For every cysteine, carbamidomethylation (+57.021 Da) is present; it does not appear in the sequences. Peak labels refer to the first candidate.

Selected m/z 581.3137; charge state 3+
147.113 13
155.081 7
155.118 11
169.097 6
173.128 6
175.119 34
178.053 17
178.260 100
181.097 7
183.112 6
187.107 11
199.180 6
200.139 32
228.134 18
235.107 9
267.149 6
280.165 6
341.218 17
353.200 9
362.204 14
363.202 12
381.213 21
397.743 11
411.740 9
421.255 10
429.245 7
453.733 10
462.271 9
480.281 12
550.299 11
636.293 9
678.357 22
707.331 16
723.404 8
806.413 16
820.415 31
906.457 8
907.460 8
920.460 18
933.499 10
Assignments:
y1 +R 175.12
y3 +FV 421.26
y4 +E 550.30
y5 +Q 678.36
y6 +Q 806.41
y7 +N 920.46
b2 +[+26.0157]-PG 181.10
b3 +V 280.17
b4 +T 381.21
b5 +V 480.28
b7 +KD 723.40
b7++ 362.20
b8++ +V 411.74
b4-H2O 363.20
b5-H2O 462.27
b7-H2O++ 353.20
Peptide: [+26.0157]-PGVTVKDVNQQEFVR (strong, 85%) or none of these (very weak, 15%)
Mods: an acetaldehyde adduct on the N-terminus
Mass error: +1.9 ppm
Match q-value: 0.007
From protein: Small ribosomal subunit protein eS19 (RPS19, P39019)
Protein positions: 2-16
Precursor neutral mass: 1740.919 Da

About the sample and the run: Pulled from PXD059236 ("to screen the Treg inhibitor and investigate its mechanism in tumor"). The sample was sourced from Homo sapiens. Recorded for this sample: strain: HEK293T expressing RUNX1-Clu-Myc; genotype: overexpression of RUNX1-Clu-Myc; treatment: MG132 then Lanatoside C; dose: MG132 5 µM; time: MG132 1 h, then Lanatoside C 6 h. The peptides result from digestion with trypsin. How were the spectra acquired? On Orbitrap Fusion Lumos, using HCD.